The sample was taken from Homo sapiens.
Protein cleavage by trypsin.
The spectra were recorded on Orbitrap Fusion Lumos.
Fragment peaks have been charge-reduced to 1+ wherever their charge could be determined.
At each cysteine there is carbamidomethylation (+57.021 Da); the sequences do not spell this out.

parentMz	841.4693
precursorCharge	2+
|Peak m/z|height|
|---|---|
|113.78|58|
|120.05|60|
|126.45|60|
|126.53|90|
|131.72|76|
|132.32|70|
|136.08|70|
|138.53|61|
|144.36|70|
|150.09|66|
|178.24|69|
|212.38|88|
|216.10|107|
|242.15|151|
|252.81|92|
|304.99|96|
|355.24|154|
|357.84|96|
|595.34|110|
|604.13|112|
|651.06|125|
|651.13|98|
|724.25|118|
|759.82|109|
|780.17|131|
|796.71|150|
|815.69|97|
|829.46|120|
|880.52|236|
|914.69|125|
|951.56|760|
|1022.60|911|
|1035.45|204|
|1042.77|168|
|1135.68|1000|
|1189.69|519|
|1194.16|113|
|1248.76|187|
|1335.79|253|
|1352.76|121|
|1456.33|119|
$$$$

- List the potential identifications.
  NTMSLLAANNLLAGLR(+10.01) 0.98

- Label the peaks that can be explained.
  355.24 [y3 +GLR(+10.01)], 880.52 [y8], 951.56 [y9 +A], 1022.60 [y10 +A], 1135.68 [y11 +L], 1248.76 [y12 +L], 1335.79 [y13 +S], 216.10 [b2 +NT], 242.15 [int LAG]

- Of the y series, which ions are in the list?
  y3, y8, y9, y10, y11, y12 and y13.

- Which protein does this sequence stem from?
  Glyoxylate reductase/hydroxypyruvate reductase (GRHPR, Q9UBQ7), residues 303 to 318.

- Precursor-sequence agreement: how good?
  The calculated m/z equals 841.4683; accordingly, the error equals +1.2 ppm.